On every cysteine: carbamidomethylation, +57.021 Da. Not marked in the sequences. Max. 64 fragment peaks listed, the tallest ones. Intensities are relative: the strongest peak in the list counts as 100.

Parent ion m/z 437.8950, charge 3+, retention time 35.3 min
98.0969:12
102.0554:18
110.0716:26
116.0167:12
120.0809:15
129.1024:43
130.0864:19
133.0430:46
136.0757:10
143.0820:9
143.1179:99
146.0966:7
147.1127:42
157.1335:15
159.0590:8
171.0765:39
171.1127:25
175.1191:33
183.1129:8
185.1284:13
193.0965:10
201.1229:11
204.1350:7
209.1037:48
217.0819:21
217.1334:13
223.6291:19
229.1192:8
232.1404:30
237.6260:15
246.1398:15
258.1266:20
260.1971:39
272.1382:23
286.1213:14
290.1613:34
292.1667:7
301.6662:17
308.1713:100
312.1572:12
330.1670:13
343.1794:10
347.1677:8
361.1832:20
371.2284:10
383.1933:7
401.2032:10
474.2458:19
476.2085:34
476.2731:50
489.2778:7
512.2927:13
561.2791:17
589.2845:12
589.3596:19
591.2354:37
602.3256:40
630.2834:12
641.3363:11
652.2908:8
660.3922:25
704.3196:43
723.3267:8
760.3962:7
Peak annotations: 102.0554 imm. E; 110.0716 imm. H; 129.1024 y1-H2O; 130.0864 y1-NH3; 133.0430 imm. C(cam); 147.1127 y1; 209.1037 b2; 237.6260 b5-H2O++; 260.1971 y2; 290.1613 b3-H2O; 308.1713 b3; 312.1572 int ISE-H2O; 330.1670 int ISE; 371.2284 y3-H2O; 401.2032 int AISE; 474.2458 b5-H2O; 476.2731 y4; 589.3596 y5; 652.2908 b6; 660.3922 y6; 723.3267 b7
Plausible peptides: {"HAVPSCAISEIK": "99%"}
PTMs: only the fixed ones | Formula: C56H94N16O18S | Monoisotopic mass: 1310.6653 Da | Intensity explained: 43% | Backbone bonds with an ion: 7 of 11 | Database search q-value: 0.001 | Protein match: Transcobalamin 1 (TCN1, A0A0B4UD87) | Precursor neutral mass: 1310.663 Da | Order not shown by the fragments: H1-A2, P4-C6, S9-E10

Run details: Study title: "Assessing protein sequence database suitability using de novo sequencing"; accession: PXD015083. The study evaluates automated de novo peptide sequencing as a way to judge whether tandem mass spectra contain peptide spectra and whether a protein sequence database suits a sample from unsequenced species or mixed communities. Various samples were analysed, including human cells, nematodes, insects, cave bear bone, fish hydrogel and glacial silt; this run is the ampullae of Lorenzini hydrogel from a little skate. Enzymatic digestion was performed using trypsin. Acquired with HCD fragmentation.